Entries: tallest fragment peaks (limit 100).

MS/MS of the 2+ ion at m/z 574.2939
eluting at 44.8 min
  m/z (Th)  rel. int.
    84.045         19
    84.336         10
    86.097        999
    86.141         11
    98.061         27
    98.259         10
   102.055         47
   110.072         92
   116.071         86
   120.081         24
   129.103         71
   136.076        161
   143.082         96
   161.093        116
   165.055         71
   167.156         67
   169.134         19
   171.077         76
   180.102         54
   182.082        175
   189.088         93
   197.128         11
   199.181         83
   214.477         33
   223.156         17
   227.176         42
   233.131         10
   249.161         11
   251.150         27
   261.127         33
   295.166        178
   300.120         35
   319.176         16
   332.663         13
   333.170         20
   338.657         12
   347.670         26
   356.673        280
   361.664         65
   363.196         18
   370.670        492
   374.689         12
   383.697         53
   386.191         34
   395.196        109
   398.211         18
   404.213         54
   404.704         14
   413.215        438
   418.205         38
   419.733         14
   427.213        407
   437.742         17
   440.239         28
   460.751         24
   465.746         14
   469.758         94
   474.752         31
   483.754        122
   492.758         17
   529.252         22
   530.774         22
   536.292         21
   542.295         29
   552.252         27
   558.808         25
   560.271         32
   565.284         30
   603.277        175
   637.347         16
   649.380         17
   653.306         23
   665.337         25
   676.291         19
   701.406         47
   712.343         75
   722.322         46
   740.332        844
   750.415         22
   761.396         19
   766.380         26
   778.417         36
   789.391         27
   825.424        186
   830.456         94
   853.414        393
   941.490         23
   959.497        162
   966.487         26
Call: STEERHLLY
Estimated confidence: high
PTMs: none
Chemical formula: C50H78N14O17
Error: +5.5 ppm
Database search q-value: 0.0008
Protein: Autotaxin (ENPP2, Q13822)
Position in protein: 591-599
Observed mass: 1146.573 Da
Order not fixed by the main ion series: none
Peak annotations:
* 182.082 = y1
* 295.166 = y2
* 701.406 = y5
* 830.456 = y6
* 959.497 = y7
* 530.774 = y8^2
* 189.088 = b2
* 603.277 = b5
* 740.332 = b6
* 370.670 = b6^2
* 853.414 = b7
* 427.213 = b7^2
* 966.487 = b8
* 483.754 = b8^2
* 941.490 = y7-H2O
* 171.077 = b2-H2O
* 300.120 = b3-H2O
* 722.322 = b6-H2O
* 361.664 = b6-H2O^2
* 418.205 = b7-H2O^2
* 474.752 = b8-H2O^2
* 161.093 = a2
* 712.343 = a6
* 825.424 = a7
* 565.284 = parent-H2O^2
* 199.181 = int(LL-CO)
* 223.156 = int(HL-CO)
* 227.176 = int(LL)
* 251.150 = int(HL)
* 536.292 = int(ERHL)
* 552.252 = int(EERH)
* 84.045 = imm. E-H2O
* 86.097 = imm. L/I
* 102.055 = imm. E
* 110.072 = imm. H
* 136.076 = imm. Y

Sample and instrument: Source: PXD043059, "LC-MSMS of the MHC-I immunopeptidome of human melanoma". Biological source: Homo sapiens. Conditions of this sample: extract: MHC class I immunoprecipitated peptides. No protease was used to prepare these peptides. Acquisition instrument: orbitrap.